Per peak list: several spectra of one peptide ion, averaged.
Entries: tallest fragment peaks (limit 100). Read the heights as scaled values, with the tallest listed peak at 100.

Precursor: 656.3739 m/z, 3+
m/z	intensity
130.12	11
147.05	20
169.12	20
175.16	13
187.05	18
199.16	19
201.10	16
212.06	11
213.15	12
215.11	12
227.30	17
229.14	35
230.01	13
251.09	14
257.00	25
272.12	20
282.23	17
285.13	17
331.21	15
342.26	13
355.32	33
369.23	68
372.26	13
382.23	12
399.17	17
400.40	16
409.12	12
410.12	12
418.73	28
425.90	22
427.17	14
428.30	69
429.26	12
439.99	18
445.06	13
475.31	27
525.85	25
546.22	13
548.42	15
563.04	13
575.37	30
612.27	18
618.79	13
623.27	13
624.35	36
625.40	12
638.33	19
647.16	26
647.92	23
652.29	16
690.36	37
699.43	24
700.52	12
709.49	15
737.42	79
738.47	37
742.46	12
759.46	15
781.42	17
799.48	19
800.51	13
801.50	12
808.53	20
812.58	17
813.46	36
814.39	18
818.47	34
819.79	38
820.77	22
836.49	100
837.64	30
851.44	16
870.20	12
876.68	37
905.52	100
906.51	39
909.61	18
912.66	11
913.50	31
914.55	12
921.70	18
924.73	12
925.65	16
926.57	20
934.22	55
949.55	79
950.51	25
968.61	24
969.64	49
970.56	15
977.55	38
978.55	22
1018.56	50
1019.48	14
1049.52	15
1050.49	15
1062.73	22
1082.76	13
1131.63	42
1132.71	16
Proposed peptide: GARPQNLVLLSQDFPALK
ID confidence: very likely, 90%
Elemental formula: C89H147N25O25; Theoretical neutral mass: 1966.1000 Da; Intensity explained: 44%; Cleavages seen: 13 of 17; Residues the ladder does not order: G1-R3, Q5-N6, A16-L17
Ions assigned: 130.12 [y1-NH3] | 147.05 [y1] | 285.13 [b3] | 331.21 [y3] | 369.23 [b7++] | 382.23 [b4] | 418.73 [b8++] | 428.30 [y4] | 429.26 [y4 isotope] | 475.31 [b9++] | 575.37 [y5] | 624.35 [b6] | 625.40 [b6 isotope] | 690.36 [y6] | 737.42 [b7] | 738.47 [b7 isotope] | 808.53 [a8] | 818.47 [y7] | 836.49 [b8] | 837.64 [b8 isotope] | 905.52 [y8] | 906.51 [y8 isotope] | 949.55 [b9] | 950.51 [b9 isotope] | 1018.56 [y9] | 1019.48 [y9 isotope] | 1062.73 [b10] | 1131.63 [y10] | 1132.71 [y10 isotope]

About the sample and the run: Taxon: Escherichia coli. Fragmentation was carried out by HCD. Expect fragment mass errors of up to 0.5 m/z.